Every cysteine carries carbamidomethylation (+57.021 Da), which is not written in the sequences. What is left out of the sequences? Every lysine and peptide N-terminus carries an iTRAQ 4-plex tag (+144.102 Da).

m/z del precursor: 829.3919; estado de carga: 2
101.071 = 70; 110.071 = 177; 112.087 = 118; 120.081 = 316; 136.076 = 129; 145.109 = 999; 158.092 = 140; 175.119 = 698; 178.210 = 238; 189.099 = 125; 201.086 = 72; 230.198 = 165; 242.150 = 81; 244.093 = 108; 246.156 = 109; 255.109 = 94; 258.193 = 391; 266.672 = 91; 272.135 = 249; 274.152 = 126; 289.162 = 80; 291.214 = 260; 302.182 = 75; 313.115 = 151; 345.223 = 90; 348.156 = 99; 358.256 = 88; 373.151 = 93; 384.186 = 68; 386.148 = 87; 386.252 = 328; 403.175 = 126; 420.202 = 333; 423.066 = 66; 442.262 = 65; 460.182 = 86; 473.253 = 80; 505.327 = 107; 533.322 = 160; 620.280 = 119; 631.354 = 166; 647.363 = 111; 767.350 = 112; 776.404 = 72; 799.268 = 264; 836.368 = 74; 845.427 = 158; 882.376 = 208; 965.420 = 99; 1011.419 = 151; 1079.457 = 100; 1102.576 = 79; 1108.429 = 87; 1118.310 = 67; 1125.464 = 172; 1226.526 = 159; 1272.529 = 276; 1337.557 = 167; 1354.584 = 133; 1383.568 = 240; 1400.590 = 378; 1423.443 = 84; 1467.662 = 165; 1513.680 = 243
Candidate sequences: {"IQFNES[Formyl]FAEMNR": 0.90}
Molecular formula: C69[13C]3H108N19[15N]O23S | Explained intensity: 61% | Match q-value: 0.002 | Stretches of unproven order: A8-E9
Fragment ions:
101.071 = 70 <immonium Q>; 110.071 = 177 <n/a>; 112.087 = 118 <immonium R-NH3>; 120.081 = 316 <immonium F>; 136.076 = 129 <n/a>; 145.109 = 999 <whole tag>; 158.092 = 140 <y1-NH3>; 175.119 = 698 <y1>; 178.210 = 238 <n/a>; 189.099 = 125 <n/a>; 201.086 = 72 <int AE>; 230.198 = 165 <a1>; 242.150 = 81 <n/a>; 244.093 = 108 <int NE>; 246.156 = 109 <n/a>; 255.109 = 94 <n/a>; 258.193 = 391 <b1>; 266.672 = 91 <n/a>; 272.135 = 249 <y2-NH3>; 274.152 = 126 <n/a>; 289.162 = 80 <y2>; 291.214 = 260 <n/a>; 302.182 = 75 <n/a>; 313.115 = 151 <n/a>; 345.223 = 90 <n/a>; 348.156 = 99 <int FAE>; 358.256 = 88 <a2>; 373.151 = 93 <n/a>; 384.186 = 68 <n/a>; 386.148 = 87 <n/a>; 386.252 = 328 <b2>; 403.175 = 126 <y3-NH3>; 420.202 = 333 <y3>; 423.066 = 66 <n/a>; 442.262 = 65 <n/a>; 460.182 = 86 <n/a>; 473.253 = 80 <n/a>; 505.327 = 107 <a3>; 533.322 = 160 <b3>; 620.280 = 119 <y5>; 631.354 = 166 <n/a>; 647.363 = 111 <b4>; 767.350 = 112 <y6>; 776.404 = 72 <b5>; 799.268 = 264 <n/a>; 836.368 = 74 <n/a>; 845.427 = 158 <n/a>; 882.376 = 208 <y7>; 965.420 = 99 <n/a>; 1011.419 = 151 <y8>; 1079.457 = 100 <n/a>; 1102.576 = 79 <n/a>; 1108.429 = 87 <y9-NH3>; 1118.310 = 67 <n/a>; 1125.464 = 172 <y9>; 1226.526 = 159 <n/a>; 1272.529 = 276 <y10>; 1337.557 = 167 <n/a>; 1354.584 = 133 <n/a>; 1383.568 = 240 <y11-NH3>; 1400.590 = 378 <y11>; 1423.443 = 84 <n/a>; 1467.662 = 165 <n/a>; 1513.680 = 243 <n/a>

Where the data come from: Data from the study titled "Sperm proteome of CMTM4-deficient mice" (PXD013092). Species: Mus musculus. Experimental condition: material: sperm; itraq mix: Cmtm4 knockout and wild type. The digest was prepared with trypsin. Mass spectrometer used: Q Exactive.